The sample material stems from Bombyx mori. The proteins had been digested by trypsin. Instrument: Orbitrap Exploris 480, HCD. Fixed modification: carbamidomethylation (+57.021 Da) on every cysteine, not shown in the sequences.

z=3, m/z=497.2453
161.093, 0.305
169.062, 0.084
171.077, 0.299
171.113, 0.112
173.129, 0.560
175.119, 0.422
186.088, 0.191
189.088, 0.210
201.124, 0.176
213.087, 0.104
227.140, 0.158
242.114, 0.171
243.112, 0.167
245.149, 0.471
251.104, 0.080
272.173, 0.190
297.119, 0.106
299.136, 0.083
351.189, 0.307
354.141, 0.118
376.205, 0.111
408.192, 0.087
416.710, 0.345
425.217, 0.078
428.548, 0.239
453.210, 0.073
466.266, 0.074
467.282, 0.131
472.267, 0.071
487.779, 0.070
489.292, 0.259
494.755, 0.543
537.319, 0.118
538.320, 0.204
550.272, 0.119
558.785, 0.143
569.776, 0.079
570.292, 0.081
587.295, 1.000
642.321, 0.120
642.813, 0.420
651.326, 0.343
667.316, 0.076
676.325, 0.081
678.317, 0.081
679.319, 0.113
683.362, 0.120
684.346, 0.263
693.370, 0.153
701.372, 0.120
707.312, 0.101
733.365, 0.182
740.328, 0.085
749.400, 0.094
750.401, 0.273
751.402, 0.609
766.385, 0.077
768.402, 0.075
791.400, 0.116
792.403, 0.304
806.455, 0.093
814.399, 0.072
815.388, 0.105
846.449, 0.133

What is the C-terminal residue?
R (arginine).

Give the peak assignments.
- y1, 175.12
- y4, 489.29
- y4^2+, 245.15
- y6, 701.37
- y6^2+, 351.19
- y7^2+, 416.71
- y9^2+, 494.76
- y10^2+, 558.79
- y11^2+, 587.30
- y12^2+, 651.33
- b2, 189.09
- y4-NH3, 472.27
- y6-H2O, 683.36
- y6-NH3, 684.35
- y7-H2O, 814.40
- y7-NH3, 815.39
- y7-NH3^2+, 408.19
- y10-NH3^2+, 550.27
- y12-H2O^2+, 642.32
- y12-NH3^2+, 642.81
- b2-H2O, 171.08
- b3-H2O, 299.14
- a2, 161.09
- int. QG, 186.09
- int. PD, 213.09

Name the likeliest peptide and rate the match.
STQGQGVMPDGTRR, 99%

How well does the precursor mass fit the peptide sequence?
Error in ppm: +2.5 (calculated m/z 497.2441).

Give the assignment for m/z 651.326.
The peak at m/z 651.326 comes from y12^2+, that is, the last 12 residues (QGQGVMPDGTRR), charge 2+.

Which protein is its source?
S-(hydroxymethyl)glutathione dehydrogenase (733095, A0A8R2QUW6), residues 129 to 142 (not unique: other genes encoding it, 3).

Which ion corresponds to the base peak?
Peak at m/z 587.295, assigned y11^2+: the last 11 residues (GQGVMPDGTRR), charge 2+.